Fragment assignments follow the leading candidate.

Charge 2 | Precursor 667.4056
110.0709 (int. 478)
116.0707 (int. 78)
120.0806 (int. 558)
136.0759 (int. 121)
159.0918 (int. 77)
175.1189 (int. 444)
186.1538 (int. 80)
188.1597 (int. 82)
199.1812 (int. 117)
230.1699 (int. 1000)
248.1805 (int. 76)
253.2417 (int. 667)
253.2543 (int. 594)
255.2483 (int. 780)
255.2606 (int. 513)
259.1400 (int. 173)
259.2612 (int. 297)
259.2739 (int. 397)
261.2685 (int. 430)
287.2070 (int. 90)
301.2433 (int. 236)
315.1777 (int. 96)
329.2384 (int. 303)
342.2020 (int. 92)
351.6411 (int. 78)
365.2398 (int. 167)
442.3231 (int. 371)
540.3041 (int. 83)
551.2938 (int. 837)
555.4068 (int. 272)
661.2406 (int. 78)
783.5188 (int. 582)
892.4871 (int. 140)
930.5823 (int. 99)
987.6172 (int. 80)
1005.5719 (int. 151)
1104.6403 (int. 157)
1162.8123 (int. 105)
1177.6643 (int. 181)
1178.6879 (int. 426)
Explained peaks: 230.1699 whole tag, 551.2938 y(5), 783.5188 b(5), 120.0806 immonium F, 175.1189 y(1), 442.3231 b(2), 329.2384 b(1), 555.4068 b(3), 301.2433 a(1), 259.1400 y(2)-NH3, 1005.5719 y(9), 892.4871 y(8), 930.5823 b(6), 342.2020 internal-LLD
Top hit: [TMT6plex]-VILLDFGATR
ID confidence: 0.99
Alternatives: n/a
Mods: a TMT 6/10/11-plex tag on the N-terminus; Explained intensity: 45%; Bonds covered: 6 of 9

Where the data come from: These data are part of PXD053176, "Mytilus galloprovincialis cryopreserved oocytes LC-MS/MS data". The sample was obtained from Mytilus galloprovincialis. Sample conditions: material: oocytes; multiplexed conditions: seawater control, DMSO 1.5 M, ethylene glycol 1.5 M, each cryoprotectant with flash freezing or monitored slow freezing; fraction: 7. The sample was digested using trypsin. Spectra were acquired on LTQ Orbitrap Elite.